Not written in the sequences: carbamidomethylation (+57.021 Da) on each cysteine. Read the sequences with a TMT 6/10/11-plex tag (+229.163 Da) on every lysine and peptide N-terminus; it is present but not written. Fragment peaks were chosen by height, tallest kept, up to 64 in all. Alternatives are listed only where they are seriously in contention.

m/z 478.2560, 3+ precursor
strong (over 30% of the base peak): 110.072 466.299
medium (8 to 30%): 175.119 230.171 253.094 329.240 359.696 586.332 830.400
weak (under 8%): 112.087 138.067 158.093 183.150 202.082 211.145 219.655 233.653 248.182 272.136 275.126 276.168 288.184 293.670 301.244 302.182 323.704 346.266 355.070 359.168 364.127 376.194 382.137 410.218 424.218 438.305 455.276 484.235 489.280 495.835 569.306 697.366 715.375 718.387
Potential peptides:
* VHHDEPLSNR - 0.99
Theoretical neutral mass: 1431.7422 Da; Precursor mass error: +2.8 ppm; Bonds covered: 8 of 9; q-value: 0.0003; Source protein: Calumenin b (calub, I3KCN5); Position in protein: 31-40; Organism: Oreochromis niloticus; Observed mass: 1431.746 Da; Order not shown by the fragments: S8-N9
Ion assignments: 110.07 (imm. H) | 112.09 (imm. R-NH3) | 158.09 (y(1)-NH3) | 175.12 (y(1)) | 183.15 (internal PL-CO) | 202.08 (internal SN) | 211.15 (internal PL) | 230.17 (whole tag) | 233.65 (b(2)^2+) | 253.09 (internal HD) | 272.14 (y(2)-NH3) | 275.13 (internal HH) | 293.67 (y(5)^2+) | 301.24 (a(1)) | 302.18 (b(3)^2+) | 329.24 (b(1)) | 359.17 (y(3)-NH3) | 359.70 (b(4)^2+) | 364.13 (internal HDE-H2O) | 376.19 (y(3)) | 382.14 (internal HDE) | 424.22 (b(5)^2+) | 438.31 (a(2)) | 466.30 (b(2)) | 484.24 (y(8)^2+) | 489.28 (y(4)) | 569.31 (y(5)-NH3) | 586.33 (y(5)) | 697.37 (y(6)-H2O) | 715.38 (y(6)) | 718.39 (b(4)) | 830.40 (y(7))

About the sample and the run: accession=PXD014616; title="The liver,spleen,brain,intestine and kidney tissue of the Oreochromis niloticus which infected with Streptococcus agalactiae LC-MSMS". The sample was obtained from Oreochromis niloticus niloticus. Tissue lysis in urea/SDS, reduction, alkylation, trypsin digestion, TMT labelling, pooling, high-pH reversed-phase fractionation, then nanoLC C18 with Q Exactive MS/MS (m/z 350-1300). Experimental condition: fraction: 5. The digestion used trypsin. MS/MS on Q Exactive, fragmentation by HCD.